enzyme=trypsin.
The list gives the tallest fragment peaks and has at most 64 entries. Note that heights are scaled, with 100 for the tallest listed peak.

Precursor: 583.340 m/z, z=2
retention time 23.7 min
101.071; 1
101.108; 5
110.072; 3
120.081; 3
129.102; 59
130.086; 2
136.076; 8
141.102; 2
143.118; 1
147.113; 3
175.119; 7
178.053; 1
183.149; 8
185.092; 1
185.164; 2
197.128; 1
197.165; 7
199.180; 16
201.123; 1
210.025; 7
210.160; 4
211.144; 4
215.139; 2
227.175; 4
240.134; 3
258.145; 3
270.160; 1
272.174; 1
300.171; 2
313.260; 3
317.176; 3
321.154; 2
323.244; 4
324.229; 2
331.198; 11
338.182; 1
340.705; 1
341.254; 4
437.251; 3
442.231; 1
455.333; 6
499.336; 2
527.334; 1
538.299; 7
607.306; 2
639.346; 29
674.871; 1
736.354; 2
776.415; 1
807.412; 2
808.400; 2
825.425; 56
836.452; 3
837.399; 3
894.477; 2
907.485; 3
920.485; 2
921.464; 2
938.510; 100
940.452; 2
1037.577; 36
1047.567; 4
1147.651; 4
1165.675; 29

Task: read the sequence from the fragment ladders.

The precursor at m/z 583.340, charge 2+, has a neutral mass of 1164.665 Da.

y series, read from the C-terminus, starting from water plus a proton (19.018):
y1 175.119: +156.101 = R
y2 338.182: +163.063 = Y
y3 437.251: +99.069 = V
y4 538.299: +101.048 = T
y5 639.346: +101.047 = T
y6 825.425: +186.079 = W
y7 938.510: +113.085 = L/I
y8 1037.577: +99.067 = V
MH+ exceeds the last y ion by 128.10, corresponding to K

Start at 1.007 (a proton) and follow the b series from the N-terminus:
b? 341.254: +340.247 = an unread stretch
b? 527.334: +186.080 = W

With a calculated mass of 1164.666 Da, KVLWTTVYR is the matched peptide. Note that the steps do not separate L from I.

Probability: 0.99
Ion assignments:
ion	m/z
y(1)	175.12
y(2)	338.18
y(3)	437.25
y(4)	538.30
y(5)	639.35
y(6)	825.43
y(7)	938.51
y(8)	1037.58
b(3)	341.25
b(4)	527.33
y(2)-17	321.15
y(6)-18	807.41
y(6)-17	808.40
b(2)-18	210.16
b(2)-17	211.14
b(3)-18	323.24
b(3)-17	324.23
a(1)	101.11
a(3)	313.26
a(4)	499.34
precursor	1165.68
int. TV	201.12
int. LW-28	272.17
int. LW	300.17
immonium Y	136.08